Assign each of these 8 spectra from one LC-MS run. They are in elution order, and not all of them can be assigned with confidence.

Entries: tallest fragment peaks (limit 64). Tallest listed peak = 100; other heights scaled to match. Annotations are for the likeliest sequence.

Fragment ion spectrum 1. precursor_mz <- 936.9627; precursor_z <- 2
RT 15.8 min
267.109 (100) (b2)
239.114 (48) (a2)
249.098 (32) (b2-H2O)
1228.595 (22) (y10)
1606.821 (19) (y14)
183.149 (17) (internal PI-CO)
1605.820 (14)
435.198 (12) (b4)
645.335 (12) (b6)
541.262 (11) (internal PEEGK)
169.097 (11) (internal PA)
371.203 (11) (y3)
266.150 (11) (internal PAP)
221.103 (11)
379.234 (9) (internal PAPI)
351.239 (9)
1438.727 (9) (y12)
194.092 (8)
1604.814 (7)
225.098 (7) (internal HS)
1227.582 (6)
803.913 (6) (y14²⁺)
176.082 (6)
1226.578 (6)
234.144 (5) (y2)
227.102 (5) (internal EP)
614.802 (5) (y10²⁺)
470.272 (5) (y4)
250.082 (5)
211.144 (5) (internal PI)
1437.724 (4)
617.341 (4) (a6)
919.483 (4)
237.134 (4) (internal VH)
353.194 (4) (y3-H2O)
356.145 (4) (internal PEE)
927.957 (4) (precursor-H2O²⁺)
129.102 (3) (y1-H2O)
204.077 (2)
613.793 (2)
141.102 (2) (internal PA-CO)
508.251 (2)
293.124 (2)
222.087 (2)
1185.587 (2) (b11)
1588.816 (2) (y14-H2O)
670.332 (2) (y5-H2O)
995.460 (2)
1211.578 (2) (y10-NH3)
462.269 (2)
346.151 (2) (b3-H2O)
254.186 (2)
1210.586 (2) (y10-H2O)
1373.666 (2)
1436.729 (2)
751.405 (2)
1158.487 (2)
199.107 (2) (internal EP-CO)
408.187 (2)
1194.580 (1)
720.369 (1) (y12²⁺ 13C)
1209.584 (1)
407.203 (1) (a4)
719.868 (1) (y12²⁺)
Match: HEPAPIPEEGKW(+31.99)VHSK
Probability: 0.40
Close rivals: something unlisted - 0.60

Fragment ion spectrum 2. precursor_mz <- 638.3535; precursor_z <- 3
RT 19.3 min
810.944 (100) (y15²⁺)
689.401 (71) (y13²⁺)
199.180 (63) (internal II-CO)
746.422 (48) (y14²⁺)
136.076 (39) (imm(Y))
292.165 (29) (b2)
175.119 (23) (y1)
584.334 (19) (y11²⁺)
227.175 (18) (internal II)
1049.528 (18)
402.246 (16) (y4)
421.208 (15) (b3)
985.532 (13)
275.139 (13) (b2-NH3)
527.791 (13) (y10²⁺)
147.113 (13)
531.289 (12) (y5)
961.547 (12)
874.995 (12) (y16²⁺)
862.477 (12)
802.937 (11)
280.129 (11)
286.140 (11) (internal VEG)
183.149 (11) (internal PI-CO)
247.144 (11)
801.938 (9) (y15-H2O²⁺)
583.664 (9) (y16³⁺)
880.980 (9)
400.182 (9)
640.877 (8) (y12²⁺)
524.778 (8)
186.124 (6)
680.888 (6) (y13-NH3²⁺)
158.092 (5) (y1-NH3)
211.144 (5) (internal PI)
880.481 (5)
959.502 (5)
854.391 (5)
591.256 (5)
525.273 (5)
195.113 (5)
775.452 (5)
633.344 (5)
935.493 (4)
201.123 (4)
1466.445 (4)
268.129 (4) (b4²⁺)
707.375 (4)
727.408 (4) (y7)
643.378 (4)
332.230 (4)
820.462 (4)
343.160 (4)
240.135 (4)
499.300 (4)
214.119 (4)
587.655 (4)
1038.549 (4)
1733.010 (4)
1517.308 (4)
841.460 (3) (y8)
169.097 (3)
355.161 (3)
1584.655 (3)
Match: YKENPIIGRNPVEGVAR as its M+1 isotope
Probability: 0.99

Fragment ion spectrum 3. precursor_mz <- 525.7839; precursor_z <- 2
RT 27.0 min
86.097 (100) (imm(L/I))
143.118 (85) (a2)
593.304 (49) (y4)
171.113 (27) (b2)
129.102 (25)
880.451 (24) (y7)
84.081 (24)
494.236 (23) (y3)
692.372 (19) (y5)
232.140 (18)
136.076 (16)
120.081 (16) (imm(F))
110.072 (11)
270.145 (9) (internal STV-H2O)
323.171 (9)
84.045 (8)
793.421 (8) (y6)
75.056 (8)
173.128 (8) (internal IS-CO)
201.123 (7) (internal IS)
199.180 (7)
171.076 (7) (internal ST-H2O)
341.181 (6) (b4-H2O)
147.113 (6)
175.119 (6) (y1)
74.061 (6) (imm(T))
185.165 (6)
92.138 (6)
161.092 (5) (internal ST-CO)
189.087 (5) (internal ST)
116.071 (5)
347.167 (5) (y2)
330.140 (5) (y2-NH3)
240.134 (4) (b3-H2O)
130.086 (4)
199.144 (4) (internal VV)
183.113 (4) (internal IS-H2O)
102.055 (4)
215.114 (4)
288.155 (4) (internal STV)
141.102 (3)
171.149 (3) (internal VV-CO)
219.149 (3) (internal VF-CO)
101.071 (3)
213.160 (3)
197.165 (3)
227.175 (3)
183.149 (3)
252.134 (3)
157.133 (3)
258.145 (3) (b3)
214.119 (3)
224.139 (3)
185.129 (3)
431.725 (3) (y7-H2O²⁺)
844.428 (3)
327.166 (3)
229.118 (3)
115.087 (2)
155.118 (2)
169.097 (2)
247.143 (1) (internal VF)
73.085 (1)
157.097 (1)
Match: GISTVVFD(+57.02)R
Probability: 0.40
Close rivals: something unlisted - 0.60

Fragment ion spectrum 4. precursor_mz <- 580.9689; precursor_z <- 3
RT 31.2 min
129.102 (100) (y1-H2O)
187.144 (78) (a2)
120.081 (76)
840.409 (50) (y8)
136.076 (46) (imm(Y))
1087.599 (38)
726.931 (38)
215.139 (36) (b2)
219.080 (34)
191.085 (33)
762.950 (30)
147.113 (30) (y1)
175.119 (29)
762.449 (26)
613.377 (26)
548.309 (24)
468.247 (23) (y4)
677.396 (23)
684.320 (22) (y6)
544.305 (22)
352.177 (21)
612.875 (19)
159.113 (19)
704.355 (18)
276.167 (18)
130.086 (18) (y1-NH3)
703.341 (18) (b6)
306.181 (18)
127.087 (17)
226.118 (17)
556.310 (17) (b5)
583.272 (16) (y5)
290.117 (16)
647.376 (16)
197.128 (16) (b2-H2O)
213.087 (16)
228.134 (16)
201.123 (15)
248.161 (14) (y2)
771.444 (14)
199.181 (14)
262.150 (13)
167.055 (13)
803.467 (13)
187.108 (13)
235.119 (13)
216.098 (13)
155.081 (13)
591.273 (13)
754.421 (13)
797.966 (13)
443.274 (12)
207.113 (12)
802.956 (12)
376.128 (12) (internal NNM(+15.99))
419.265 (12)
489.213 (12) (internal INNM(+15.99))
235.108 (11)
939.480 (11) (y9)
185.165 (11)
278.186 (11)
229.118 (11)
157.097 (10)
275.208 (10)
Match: TLINNM(+15.99)VVGVTN(+0.98)GYTK
Probability: 0.99

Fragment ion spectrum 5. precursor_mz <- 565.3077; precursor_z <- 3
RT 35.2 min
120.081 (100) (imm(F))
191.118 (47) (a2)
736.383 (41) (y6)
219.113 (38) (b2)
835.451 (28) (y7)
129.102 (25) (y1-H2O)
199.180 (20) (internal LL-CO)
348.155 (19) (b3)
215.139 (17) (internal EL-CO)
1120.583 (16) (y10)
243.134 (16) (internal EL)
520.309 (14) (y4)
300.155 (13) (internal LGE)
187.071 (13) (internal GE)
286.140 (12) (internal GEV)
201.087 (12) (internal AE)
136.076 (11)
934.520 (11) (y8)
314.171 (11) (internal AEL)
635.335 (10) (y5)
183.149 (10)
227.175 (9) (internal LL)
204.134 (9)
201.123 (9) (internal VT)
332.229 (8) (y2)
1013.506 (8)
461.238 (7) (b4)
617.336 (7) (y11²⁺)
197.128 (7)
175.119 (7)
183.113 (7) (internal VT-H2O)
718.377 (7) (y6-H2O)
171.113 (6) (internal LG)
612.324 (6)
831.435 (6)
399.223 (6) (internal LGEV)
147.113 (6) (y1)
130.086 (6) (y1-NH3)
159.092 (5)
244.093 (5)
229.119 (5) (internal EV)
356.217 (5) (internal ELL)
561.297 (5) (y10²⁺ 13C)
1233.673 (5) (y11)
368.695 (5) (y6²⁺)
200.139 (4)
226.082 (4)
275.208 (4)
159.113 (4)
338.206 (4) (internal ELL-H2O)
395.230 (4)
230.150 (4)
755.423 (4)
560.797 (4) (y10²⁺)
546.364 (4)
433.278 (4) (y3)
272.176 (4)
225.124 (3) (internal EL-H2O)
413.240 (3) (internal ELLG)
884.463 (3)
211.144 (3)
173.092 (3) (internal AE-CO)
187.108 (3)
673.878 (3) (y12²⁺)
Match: FAELLGEVVTDSTK(+57.02)K
Probability: 0.70
Close rivals: something unlisted - 0.30

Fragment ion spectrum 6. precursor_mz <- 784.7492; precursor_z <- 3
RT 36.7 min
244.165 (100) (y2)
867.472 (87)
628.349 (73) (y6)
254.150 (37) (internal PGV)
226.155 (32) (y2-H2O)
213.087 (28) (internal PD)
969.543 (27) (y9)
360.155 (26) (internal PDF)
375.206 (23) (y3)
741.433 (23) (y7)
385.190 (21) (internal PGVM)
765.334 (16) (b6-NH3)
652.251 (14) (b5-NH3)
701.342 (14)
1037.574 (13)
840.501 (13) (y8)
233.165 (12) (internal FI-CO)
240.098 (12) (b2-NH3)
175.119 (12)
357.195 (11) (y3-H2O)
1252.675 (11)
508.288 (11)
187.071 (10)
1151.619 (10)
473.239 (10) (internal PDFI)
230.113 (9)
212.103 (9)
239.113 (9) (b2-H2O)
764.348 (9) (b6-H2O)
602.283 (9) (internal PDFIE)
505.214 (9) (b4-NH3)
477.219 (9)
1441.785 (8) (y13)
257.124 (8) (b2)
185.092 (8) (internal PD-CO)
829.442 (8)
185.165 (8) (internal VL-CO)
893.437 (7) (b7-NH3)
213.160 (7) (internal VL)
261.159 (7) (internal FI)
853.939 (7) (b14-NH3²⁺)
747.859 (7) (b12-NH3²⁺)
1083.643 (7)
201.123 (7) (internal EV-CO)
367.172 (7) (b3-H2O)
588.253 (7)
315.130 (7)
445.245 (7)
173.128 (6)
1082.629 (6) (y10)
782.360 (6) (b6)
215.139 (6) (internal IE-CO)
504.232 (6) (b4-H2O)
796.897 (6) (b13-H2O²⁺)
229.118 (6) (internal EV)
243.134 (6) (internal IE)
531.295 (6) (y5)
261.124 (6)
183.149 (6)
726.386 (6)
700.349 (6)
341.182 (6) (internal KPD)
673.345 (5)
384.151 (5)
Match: QQQHM(+15.99)IKPDFIEVLPGVMPK as its M+1 isotope
Probability: 0.99

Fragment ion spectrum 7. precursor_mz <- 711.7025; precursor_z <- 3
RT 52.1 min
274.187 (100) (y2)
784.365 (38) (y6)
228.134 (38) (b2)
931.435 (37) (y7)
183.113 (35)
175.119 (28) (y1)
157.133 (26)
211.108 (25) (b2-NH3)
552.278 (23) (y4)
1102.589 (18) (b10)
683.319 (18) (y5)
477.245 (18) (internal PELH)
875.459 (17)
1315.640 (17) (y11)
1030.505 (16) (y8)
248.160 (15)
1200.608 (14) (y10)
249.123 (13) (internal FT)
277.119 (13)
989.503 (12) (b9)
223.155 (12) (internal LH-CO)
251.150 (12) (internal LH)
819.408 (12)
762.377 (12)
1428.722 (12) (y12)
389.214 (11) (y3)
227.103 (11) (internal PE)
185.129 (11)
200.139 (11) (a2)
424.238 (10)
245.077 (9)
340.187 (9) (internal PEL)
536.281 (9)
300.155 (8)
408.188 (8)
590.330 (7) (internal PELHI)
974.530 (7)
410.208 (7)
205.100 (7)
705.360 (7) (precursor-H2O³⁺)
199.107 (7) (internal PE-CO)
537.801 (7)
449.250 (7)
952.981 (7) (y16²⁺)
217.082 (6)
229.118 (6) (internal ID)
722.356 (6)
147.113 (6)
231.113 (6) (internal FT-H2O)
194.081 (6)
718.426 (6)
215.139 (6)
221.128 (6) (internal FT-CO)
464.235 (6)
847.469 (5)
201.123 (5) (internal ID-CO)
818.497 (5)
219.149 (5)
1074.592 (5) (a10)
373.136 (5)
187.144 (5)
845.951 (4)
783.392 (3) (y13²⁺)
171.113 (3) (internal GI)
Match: LNPELHIDGIVFTMYDVR as its M+1 isotope
Probability: 0.99

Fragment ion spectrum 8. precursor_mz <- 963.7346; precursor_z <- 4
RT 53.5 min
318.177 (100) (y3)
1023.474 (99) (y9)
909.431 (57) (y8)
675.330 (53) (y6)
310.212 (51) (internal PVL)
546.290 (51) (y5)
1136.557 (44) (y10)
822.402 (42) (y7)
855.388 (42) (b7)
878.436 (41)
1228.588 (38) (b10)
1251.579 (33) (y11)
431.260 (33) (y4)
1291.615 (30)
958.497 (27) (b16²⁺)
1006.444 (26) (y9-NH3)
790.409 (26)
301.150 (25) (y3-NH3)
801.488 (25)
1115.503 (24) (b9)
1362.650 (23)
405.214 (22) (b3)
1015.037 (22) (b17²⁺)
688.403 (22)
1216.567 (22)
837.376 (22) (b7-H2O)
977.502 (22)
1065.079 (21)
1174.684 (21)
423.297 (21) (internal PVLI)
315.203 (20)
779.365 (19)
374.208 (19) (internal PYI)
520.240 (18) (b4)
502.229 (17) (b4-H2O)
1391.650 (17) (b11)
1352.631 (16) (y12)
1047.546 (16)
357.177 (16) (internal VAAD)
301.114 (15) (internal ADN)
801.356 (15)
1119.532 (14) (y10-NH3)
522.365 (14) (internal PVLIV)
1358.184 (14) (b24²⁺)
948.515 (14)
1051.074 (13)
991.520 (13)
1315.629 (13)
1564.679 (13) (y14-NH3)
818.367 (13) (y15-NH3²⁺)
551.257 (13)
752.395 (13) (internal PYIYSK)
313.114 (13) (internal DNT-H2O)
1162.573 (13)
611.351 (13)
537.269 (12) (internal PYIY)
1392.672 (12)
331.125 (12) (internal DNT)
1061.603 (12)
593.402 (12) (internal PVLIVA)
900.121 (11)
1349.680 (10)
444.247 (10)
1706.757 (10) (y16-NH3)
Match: EKFDFSTPYIYSKPVLIVAADNTDINSFEDINGK as its M+1 isotope
Probability: 0.95

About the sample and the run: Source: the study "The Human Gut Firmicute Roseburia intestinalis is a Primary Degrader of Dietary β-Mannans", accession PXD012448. The origin of the sample is Roseburia intestinalis L1-82. Proteolysis: trypsin. Recorded with HCD fragmentation (instrument: Q Exactive).